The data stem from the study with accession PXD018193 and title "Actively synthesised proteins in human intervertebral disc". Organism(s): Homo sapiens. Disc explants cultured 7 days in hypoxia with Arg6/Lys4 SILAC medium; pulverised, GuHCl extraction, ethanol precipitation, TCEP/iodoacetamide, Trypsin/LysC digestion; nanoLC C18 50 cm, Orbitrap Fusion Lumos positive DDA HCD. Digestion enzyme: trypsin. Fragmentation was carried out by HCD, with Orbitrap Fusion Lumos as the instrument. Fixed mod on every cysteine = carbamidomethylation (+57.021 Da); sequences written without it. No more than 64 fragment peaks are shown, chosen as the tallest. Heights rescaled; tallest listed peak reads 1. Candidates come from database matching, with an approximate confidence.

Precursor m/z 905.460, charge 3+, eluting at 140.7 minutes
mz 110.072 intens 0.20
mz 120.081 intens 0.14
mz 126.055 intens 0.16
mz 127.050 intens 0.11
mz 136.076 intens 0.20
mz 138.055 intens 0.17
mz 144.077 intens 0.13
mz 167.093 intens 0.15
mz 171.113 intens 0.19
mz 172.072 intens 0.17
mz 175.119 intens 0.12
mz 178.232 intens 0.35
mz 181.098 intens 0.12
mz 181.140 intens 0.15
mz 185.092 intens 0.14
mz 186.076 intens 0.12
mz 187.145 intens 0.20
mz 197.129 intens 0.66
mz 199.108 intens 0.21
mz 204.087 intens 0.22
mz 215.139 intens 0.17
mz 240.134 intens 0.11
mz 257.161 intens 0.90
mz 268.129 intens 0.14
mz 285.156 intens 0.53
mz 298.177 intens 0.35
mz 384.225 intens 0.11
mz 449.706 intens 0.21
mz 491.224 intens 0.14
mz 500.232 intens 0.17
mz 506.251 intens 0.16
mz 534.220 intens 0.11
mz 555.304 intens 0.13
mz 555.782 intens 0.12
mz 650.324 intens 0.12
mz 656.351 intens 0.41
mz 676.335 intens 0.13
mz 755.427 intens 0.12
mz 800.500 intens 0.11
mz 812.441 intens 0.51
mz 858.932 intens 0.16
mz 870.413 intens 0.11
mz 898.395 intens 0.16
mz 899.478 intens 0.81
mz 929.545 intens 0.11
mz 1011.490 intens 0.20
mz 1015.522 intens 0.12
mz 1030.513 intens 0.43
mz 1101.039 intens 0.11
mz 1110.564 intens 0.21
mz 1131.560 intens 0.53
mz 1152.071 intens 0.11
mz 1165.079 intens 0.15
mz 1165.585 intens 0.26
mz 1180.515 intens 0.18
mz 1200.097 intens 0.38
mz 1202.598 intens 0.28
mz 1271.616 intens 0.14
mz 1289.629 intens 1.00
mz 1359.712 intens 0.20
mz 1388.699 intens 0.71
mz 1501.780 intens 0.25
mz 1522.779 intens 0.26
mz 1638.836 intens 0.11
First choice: LTTPTYGDLNHLVSATMSGVTTCLR(+6)
P(correct): 0.99
Monoisotopic mass: 2713.3511 Da
Explained intensity: 53%
Neutral mass: 2713.358 Da
Order not shown by the fragments: L1-T2, P4-T5, Y6-N10, G19-V20, T22-L24
Matched peaks: 1289.629 (y12) | 899.478 (y8) | 1388.699 (y13) | 197.129 (b2-18) | 1131.560 (y10) | 812.441 (y7) | 1030.513 (y9) | 656.351 (y5) | 1200.097 (y22^2) | 298.177 (b3-18) | 1202.598 (y11) | 1501.780 (y14) | 199.108 (internal TP) | 136.076 (immonium Y) | 187.145 (a2) | 110.072 (immonium H) | 171.113 (internal TP-28) | 215.139 (b2) | 181.140 (y1) | 1271.616 (y12-18) | 555.304 (y4) | 181.098 (internal TP-18) | 1638.836 (y15) | 534.220 (internal PTYGD) | 1101.039 (y20^2)